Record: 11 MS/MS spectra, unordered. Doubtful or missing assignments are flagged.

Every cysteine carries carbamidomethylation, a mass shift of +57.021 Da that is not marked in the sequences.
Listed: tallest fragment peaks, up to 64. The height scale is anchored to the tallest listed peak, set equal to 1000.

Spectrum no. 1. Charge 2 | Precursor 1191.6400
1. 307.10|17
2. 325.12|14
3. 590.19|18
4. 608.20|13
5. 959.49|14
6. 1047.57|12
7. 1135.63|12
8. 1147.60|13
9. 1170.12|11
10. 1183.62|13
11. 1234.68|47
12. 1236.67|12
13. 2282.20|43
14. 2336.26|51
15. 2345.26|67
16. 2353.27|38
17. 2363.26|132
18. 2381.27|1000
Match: unknown

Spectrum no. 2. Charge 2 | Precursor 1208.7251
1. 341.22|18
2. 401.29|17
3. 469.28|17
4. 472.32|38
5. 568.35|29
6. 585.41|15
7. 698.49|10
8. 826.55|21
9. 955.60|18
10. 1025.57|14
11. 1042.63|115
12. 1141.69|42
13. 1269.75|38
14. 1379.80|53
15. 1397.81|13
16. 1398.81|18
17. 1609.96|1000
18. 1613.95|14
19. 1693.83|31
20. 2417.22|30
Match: none found

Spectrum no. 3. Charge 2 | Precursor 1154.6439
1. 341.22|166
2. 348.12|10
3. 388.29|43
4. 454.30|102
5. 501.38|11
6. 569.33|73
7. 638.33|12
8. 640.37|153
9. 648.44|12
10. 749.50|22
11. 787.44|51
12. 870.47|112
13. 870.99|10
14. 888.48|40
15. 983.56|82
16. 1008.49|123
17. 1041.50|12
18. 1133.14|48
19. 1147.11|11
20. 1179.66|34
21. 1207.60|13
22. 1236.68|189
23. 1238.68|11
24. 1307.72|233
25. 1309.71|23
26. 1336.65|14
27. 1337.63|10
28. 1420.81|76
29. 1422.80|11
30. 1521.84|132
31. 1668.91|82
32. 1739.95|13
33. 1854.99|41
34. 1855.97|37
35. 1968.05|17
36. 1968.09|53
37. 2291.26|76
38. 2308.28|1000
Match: GPKLPSLPTAFEAIVEANIVNK
Match confidence: 0.60
Annotation: 787.44 y7; 1238.68 b12; 1309.71 b13; 1422.80 b14; 2308.28 precursor

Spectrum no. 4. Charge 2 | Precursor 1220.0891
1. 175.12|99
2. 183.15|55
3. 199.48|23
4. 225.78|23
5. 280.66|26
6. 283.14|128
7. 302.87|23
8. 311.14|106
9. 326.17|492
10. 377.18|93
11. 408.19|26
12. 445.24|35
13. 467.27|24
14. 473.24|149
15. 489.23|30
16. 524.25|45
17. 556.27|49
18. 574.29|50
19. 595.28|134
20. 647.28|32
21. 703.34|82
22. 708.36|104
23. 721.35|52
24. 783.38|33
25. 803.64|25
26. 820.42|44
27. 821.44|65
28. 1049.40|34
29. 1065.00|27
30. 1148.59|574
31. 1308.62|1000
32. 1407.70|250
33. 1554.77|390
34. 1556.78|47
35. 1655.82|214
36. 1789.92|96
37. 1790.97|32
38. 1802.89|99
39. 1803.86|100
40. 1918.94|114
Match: unidentified

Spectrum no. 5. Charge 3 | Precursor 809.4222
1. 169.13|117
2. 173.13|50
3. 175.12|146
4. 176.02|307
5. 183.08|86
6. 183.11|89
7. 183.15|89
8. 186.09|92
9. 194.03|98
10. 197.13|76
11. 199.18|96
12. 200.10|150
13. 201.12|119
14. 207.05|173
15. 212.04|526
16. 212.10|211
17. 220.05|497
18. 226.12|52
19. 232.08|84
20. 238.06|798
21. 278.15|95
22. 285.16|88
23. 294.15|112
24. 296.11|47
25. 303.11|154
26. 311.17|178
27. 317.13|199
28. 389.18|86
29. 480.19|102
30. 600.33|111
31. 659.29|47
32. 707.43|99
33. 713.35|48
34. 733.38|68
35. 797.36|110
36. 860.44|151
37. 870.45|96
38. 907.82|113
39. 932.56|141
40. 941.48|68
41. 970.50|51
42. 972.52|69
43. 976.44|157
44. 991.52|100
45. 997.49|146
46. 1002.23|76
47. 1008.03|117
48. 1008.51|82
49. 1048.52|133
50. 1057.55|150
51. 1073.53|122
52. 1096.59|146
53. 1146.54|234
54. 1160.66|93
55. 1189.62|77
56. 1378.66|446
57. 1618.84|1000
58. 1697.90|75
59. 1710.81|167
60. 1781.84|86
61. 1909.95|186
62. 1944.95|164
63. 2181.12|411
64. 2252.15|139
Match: no confident match

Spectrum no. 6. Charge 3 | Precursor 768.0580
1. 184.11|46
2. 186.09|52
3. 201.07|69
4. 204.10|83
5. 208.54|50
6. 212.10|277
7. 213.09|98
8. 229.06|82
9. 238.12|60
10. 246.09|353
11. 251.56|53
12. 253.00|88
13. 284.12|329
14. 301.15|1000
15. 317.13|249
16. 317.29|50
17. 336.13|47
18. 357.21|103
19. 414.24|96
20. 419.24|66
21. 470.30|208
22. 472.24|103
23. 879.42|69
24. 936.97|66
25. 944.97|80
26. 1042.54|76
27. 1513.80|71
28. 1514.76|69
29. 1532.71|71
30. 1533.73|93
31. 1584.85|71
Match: MNATATELKGESEAVKDLLPNA
Match confidence: 0.90
Annotation: 184.11 internal PN-CO; 186.09 y2-H2O; 204.10 y2; 212.10 internal PN; 229.06 b2-NH3; 246.09 b2; 284.12 y3-NH3; 301.15 y3; 317.13 b3; 357.21 internal KDL; 414.24 y4; 470.30 internal KDLL; 879.42 b17-H2O++; 944.97 b18++; 1532.71 b15

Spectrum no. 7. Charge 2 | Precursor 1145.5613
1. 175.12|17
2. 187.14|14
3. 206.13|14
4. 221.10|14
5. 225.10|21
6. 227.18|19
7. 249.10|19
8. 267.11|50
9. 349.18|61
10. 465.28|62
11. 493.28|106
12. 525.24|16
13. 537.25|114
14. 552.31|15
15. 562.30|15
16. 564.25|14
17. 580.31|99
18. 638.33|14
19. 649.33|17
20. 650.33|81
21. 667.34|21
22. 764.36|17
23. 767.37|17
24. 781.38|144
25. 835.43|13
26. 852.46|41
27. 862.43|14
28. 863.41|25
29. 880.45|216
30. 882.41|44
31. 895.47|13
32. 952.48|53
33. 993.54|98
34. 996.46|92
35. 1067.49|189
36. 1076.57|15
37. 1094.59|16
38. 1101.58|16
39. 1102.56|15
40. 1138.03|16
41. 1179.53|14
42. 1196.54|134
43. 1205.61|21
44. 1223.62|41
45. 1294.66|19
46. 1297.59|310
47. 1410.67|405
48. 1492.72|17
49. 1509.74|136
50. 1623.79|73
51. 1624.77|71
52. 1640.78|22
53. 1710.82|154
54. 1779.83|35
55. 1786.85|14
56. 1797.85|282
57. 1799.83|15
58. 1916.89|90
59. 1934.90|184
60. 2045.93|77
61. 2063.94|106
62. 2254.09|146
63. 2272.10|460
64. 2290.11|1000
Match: unassigned

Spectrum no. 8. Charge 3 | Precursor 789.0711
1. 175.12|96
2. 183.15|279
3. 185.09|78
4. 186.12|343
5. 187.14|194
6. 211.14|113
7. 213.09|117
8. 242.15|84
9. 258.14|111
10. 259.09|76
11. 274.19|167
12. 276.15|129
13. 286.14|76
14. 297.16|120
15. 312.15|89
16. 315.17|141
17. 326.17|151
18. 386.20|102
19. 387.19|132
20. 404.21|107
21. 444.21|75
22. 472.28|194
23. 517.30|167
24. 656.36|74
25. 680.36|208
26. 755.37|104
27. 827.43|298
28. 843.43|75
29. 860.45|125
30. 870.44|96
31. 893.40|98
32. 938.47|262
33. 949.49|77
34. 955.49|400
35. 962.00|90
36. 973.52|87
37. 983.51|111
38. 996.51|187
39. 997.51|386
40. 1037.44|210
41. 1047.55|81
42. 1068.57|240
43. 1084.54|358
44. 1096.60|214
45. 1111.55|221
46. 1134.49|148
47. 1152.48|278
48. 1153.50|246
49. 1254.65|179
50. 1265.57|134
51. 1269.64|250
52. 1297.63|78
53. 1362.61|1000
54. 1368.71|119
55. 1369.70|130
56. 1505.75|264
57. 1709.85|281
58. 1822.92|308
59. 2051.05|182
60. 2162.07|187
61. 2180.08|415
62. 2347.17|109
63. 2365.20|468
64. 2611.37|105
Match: unassigned

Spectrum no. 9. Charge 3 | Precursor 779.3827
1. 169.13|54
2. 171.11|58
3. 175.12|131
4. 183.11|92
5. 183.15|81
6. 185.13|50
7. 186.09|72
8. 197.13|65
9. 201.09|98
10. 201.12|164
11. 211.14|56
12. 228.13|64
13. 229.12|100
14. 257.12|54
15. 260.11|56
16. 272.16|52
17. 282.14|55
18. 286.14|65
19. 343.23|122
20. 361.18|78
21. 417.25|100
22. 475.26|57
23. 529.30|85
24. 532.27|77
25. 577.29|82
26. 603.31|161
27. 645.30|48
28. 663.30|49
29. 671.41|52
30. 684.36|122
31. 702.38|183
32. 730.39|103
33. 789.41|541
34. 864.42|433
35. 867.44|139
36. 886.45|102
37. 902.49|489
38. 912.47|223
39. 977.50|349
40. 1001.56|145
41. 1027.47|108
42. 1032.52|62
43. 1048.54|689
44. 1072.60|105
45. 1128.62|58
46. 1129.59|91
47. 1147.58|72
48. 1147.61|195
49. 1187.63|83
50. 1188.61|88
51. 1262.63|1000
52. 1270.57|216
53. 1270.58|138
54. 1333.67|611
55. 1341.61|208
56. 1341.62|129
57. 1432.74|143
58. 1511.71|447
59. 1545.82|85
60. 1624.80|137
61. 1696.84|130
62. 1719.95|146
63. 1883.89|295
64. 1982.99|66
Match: QLLQRYQADEGVNVM[+15.9949]DWVR
Match confidence: 0.30
Alternative assignments: MRPLWLDFENFDELGEPVK picked at isotope +1 (confidence 0.10)
Different peptides fit this precursor.
Annotation, taking the likeliest candidate: 175.12 y1; 1001.56 b8

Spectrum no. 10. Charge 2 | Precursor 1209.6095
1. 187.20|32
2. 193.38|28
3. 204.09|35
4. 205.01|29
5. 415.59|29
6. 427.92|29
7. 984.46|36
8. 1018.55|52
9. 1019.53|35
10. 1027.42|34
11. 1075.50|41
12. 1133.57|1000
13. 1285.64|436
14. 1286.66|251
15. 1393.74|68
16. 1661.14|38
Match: no reliable match

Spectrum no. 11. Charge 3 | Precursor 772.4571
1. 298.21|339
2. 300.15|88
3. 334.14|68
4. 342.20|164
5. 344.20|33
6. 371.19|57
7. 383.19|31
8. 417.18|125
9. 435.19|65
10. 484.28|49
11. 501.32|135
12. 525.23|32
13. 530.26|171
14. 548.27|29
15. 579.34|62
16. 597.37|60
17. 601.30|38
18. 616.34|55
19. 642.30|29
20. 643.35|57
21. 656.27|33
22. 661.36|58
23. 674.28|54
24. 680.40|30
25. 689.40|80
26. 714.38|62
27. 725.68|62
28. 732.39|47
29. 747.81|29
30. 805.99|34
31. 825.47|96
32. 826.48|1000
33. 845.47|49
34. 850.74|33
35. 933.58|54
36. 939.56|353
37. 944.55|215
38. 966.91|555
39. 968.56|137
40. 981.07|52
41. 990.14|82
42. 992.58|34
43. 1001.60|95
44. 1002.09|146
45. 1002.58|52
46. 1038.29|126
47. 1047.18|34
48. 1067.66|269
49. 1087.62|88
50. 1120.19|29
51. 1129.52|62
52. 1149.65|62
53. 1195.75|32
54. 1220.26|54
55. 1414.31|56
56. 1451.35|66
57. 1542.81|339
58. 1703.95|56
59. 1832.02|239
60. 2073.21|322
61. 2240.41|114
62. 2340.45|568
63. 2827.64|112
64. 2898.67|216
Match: no peptide assigned

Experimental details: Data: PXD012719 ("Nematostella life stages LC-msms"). The material is from Nematostella vectensis. Digest: trypsin. Source instrument: Q Exactive. Fragments with a clear isotope pattern were recalculated as singly charged ions.